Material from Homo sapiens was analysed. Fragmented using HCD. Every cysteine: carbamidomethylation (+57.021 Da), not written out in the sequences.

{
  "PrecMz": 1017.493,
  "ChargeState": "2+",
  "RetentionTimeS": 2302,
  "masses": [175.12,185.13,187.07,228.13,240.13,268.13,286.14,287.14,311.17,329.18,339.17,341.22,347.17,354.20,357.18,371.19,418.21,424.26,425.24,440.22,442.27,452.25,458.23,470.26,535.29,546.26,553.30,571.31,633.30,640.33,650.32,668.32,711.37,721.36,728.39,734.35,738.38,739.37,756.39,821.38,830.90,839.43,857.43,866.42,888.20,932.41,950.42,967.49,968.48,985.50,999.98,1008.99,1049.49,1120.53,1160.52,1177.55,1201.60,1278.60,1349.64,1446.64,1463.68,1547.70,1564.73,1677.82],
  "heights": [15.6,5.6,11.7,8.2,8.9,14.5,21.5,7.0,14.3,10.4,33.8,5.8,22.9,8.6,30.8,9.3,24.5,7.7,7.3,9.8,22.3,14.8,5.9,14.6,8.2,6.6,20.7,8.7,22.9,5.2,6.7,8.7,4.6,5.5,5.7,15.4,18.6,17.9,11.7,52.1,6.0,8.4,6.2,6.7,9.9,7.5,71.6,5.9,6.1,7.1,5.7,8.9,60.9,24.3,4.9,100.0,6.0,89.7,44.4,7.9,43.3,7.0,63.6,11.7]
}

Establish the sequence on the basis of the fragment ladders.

From precursor m/z 1017.493 and charge 2+, the neutral mass comes to 2032.971 Da.

y ladder (C-terminus first), start = water + proton (19.018):
y1 175.12: +156.10 = R
y3 347.17: +172.05 = possibly D + G (order not shown)
y4 418.21: +71.04 = A
y5 546.26: +128.05 = Q
y6 633.30: +87.04 = S
y7 734.35: +101.05 = T
y8 821.38: +87.03 = S
y9 950.42: +129.04 = E
y10 1049.49: +99.07 = V
y11 1120.53: +71.04 = A
y12 1177.55: +57.02 = G
y13 1278.60: +101.05 = T
y14 1349.64: +71.04 = A
y15 1463.68: +114.04 = N
y16 1564.73: +101.05 = T
y17 1677.82: +113.09 = L/I
The gap from the last y ion to the whole peptide (MH+) is 356.16, which corresponds to a gap, left open

b series from the N-terminal end, starting value H+ (1.007):
b? 187.07: +186.06 = possibly W, or A + D, or E + G (order not shown)
b? 286.14: +99.07 = V
b? 357.18: +71.04 = A
b? 470.26: +113.08 = L/I
b? 571.31: +101.05 = T
b? 756.39: +185.08 = possibly A + N, or G + Q (order not shown)
b? 857.43: +101.04 = T
b? 985.50: +128.07 = possibly Q, or A + G (order not shown)

Combined: <gap 186.06>VALTNATGAVESTSQA<gap 172.05>R. These steps give only the mass of each gap. L is written for L/I.

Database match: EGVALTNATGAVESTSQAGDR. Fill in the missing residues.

186.06 = EG (calculated 186.064)
172.05 = GD (calculated 172.048)
Total: 2032.966 Da calculated, 2032.971 Da from the precursor.

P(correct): 0.99
Assigned peaks:
175.12: y1
185.13: int. AL
187.07: b2
228.13: int. GVA
268.13: b3-H2O
286.14: b3
329.18: a4
339.17: b4-H2O
341.22: int. GVAL
347.17: y3
357.18: b4
418.21: y4
442.27: a5
452.25: b5-H2O
470.26: b5
546.26: y5
553.30: b6-H2O
571.31: b6
633.30: y6
668.32: b7-NH3
734.35: y7
738.38: b8-H2O
739.37: b8-NH3
756.39: b8
821.38: y8
839.43: b9-H2O
857.43: b9
866.42: y18-NH3²⁺
932.41: y9-H2O
950.42: y9
967.49: b11-H2O
968.48: b11-NH3
985.50: b11
1008.99: prec-NH3²⁺
1049.49: y10
1120.53: y11
1160.52: y12-NH3
1177.55: y12
1278.60: y13
1349.64: y14
1463.68: y15
1547.70: y16-NH3
1564.73: y16
1677.82: y17